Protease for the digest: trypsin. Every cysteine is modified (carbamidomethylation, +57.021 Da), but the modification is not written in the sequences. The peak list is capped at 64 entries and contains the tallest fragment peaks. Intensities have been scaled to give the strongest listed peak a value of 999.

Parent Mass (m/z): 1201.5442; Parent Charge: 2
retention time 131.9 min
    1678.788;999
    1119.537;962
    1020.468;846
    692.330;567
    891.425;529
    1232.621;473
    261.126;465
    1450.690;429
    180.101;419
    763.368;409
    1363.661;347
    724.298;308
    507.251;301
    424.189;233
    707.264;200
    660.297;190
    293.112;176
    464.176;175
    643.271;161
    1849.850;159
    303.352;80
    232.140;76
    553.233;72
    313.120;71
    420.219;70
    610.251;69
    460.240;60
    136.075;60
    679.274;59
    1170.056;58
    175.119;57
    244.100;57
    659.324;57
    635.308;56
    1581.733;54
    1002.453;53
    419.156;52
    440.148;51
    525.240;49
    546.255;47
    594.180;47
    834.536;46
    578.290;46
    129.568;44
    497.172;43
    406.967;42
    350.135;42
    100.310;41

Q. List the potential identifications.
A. LM[Oxidation]YEGNPMSMIVEQAGGASSTGR [0.99]

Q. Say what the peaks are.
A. y17 1678.788; y12 1119.537; y11 1020.468; y8 692.330; y10 891.425; y13 1232.621; b2 261.126; y15 1450.690; y9 763.368; y14 1363.661; b6 724.298; y5 507.251; b3 424.189; b6-NH3 707.264; b6-CH4SO 660.297; internal-YE 293.112; internal-YEGN 464.176; y19 1849.850; y2 232.140; b4 553.233; y4 420.219; b5 610.251; imm(Y) 136.075; y1 175.119; internal-PMSMIV 659.324; y7 635.308; y16 1581.733; y11-H2O 1002.453; internal-M[Oxidation]YE 440.148; a4 525.240; b5-CH4SO 546.255; y6 578.290; internal-M[Oxidation]YEG 497.172; internal-YEG 350.135